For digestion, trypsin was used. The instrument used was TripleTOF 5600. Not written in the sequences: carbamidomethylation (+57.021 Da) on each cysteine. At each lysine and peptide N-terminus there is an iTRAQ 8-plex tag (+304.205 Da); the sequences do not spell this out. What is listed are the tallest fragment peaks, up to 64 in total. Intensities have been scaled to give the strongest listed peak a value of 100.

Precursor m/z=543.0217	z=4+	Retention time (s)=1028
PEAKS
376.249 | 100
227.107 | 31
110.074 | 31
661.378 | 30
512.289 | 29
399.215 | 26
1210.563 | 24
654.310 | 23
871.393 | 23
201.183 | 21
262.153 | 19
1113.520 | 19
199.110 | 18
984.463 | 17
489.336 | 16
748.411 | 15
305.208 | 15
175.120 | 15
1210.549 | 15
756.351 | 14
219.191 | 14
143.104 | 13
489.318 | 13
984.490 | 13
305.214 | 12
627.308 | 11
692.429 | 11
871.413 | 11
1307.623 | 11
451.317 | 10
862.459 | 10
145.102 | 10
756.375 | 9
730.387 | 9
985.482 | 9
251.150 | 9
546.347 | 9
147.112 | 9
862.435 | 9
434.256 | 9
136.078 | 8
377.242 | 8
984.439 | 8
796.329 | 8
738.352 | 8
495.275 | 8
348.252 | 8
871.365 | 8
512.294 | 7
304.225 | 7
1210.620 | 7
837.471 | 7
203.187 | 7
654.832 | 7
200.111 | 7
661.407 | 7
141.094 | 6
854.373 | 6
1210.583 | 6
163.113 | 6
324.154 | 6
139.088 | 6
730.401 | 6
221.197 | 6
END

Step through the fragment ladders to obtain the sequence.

Precursor m/z 543.0217, charge 4+, neutral mass 2168.058 Da.

Reading the y ions from the C-terminus, with water plus a proton (19.018) as the start:
y1 175.120: +156.102 = R
y2 262.153: +87.033 = S
y3 399.215: +137.062 = H
y4 512.294: +113.079 = L/I
y6 756.375: +244.081 = possibly D + E, or M(+15.99) + P
y7 871.393: +115.018 = D
y8 984.463: +113.070 = L/I
y9 1113.520: +129.057 = E
y10 1210.563: +97.043 = P
y11 1307.623: +97.060 = P
Delta mass, final y ion to intact peptide (MH+): 861.44 = a gap, not read here

b series | from N-terminus | start H+ (1.007):
b1 376.249: +375.242 = A with the terminal +304.21
b2 489.336: +113.087 = L/I
b3 546.347: +57.011 = G
b4 661.378: +115.031 = D
b5 748.411: +87.033 = S
b6 862.459: +114.048 = N

So far the sequence reads ALGDSNPPELD[244.081 Da]LHSR, with masses in place of the unread parts. Each L may be isoleucine.

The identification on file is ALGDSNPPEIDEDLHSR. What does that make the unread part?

- ED: calculated 244.070, observed 244.081
The whole peptide comes to 2168.065 Da, against 2168.058 measured.

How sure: 99%
Fragment annotation:
175.120,y1 +R
262.153,y2 +S
399.215,y3 +H
200.111,y3(2+)
512.294,y4 +L
756.375,y6 +ED
871.393,y7 +D
984.463,y8 +I
1113.520,y9 +E
1210.563,y10 +P
1307.623,y11 +P
654.310,y11(2+)
376.249,b1 +A
489.336,b2 +L
546.347,b3 +G
661.378,b4 +D
748.411,b5 +S
862.459,b6 +N
495.275,y4-NH3
738.352,y6-H2O
854.373,y7-NH3
730.401,b5-H2O
348.252,a1
251.150,int(LH)
324.154,int(PPE)
110.074,immonium H
305.214,cleaved tag